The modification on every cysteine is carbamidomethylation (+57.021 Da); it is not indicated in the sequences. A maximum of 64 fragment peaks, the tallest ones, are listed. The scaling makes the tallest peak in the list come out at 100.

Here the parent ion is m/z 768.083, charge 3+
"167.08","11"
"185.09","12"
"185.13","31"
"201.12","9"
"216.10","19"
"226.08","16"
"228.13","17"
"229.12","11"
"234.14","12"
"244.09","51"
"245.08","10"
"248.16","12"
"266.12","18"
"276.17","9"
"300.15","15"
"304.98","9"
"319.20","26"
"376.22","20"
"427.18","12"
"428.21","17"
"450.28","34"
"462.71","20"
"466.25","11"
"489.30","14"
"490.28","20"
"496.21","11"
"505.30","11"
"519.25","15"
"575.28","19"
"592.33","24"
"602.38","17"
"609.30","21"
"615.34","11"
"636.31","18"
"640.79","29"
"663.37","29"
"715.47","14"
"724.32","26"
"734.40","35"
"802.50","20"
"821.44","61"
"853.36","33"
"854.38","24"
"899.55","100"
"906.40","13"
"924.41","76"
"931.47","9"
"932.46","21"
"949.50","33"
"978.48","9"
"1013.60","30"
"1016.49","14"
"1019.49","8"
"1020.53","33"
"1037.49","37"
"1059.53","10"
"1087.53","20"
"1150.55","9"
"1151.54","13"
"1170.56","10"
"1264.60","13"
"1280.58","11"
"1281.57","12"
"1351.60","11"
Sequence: AIDQFKPTDATTNPSLLLAASK
Confidence: confident
Modifications: none
Elemental formula: C102H168N26O34
Monoisotopic mass: 2301.2216 Da
Share of listed intensity explained: 30%
Bonds covered: 14 of 21
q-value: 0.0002
Observed mass: 2301.227 Da
Stretches of unproven order: A1-I2, K6-D9, S21-K22
Fragment ions:
m/z 185.13: b2
m/z 234.14: y2
m/z 300.15: b3
m/z 376.22: y4
m/z 428.21: b4
m/z 450.28: y9^2+
m/z 489.30: y5
m/z 575.28: b5
m/z 602.38: y6
m/z 636.31: b12-H2O^2+
m/z 715.47: y7
m/z 802.50: y8
m/z 899.55: y9
m/z 1013.60: y10
m/z 1016.49: b9
m/z 1087.53: b10
m/z 1170.56: b11-H2O

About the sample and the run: Proteolytic enzyme: trypsin. Spectra were acquired by HCD fragmentation; the instrument was Q Exactive HF-X.